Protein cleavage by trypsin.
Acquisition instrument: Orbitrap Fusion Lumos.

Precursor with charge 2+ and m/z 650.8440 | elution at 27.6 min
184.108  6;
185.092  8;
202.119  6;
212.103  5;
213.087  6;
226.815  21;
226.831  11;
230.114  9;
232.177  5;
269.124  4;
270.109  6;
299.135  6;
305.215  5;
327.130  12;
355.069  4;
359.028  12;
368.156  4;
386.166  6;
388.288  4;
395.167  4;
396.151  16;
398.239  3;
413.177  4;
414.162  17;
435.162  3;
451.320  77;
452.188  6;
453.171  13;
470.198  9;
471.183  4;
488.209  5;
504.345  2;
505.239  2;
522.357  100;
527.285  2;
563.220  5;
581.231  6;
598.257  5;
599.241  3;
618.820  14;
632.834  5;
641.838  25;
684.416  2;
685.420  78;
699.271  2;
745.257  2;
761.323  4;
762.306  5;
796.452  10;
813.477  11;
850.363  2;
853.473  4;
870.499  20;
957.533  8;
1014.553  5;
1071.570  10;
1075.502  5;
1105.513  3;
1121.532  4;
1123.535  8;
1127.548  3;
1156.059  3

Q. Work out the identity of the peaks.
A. 451.320 [y1 +K[TMTpro]], 522.357 [y2 +A], 685.420 [y3 +Y], 813.477 [y4 +Q], 870.499 [y5 +G], 957.533 [y6 +S], 1014.553 [y7 +G], 1071.570 [y8 +G], 230.114 [b2 +QT], 488.209 [b6], 850.363 [b9 +QYA], 504.345 [y2-H2O], 796.452 [y4-NH3], 853.473 [y5-NH3], 527.285 [y8-H2O++], 212.103 [b2-H2O], 213.087 [b2-NH3], 269.124 [b3-H2O], 270.109 [b3-NH3], 327.130 [b4-NH3], 413.177 [b5-H2O], 414.162 [b5-NH3], 470.198 [b6-H2O], 471.183 [b6-NH3], 598.257 [b7-H2O], 599.241 [b7-NH3], 761.323 [b8-H2O], 762.306 [b8-NH3], 202.119 [a2], 641.838 [parent-H2O++], 305.215 [whole tag]

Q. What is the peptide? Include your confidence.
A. QTGGSGQYAK[TMTpro]
Estimated confidence: almost certain, 99%
Competing matches: nothing close

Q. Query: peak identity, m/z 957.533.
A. Assignment for m/z 957.533: y6, i.e. the last 6 residues (SGQYAK), charge 1+.

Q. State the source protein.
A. Elongation factor G 2 (fusA2, Q6MP77), residues 499 to 508.